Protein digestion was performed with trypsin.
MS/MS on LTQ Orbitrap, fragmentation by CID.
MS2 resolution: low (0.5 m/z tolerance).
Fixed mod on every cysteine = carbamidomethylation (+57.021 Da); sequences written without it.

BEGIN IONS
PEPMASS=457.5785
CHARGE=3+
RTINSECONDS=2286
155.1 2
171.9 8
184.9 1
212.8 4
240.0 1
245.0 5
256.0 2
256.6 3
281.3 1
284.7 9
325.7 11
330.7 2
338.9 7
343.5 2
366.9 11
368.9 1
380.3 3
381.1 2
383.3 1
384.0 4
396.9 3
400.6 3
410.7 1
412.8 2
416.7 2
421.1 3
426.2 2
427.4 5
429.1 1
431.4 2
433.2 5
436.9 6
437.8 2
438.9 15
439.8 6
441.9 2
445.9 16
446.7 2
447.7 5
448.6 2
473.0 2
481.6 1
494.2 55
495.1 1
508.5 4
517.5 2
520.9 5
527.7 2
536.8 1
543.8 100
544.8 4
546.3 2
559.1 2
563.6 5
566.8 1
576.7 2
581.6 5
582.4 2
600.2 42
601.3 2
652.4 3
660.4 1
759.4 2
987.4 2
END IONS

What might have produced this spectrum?
GNIVDLVNHSFR
Match confidence: 0.99

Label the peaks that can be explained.
171.9 b2
284.7 b3
366.9 b4-NH3
380.3 y6(2+)
384.0 b4
436.9 y7(2+)
438.9 y11(3+)
494.2 y8(2+)
543.8 y9(2+)
600.2 y10(2+)
987.4 y8

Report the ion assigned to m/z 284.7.
Ion: b3. m/z: 284.7. Corresponds to the first 3 residues (GNI), charge 1+.

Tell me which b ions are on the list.
b2, b3 and b4.

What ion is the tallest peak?
For m/z 543.8, the assignment is y9(2+): the last 9 residues (VDLVNHSFR), charge 2+.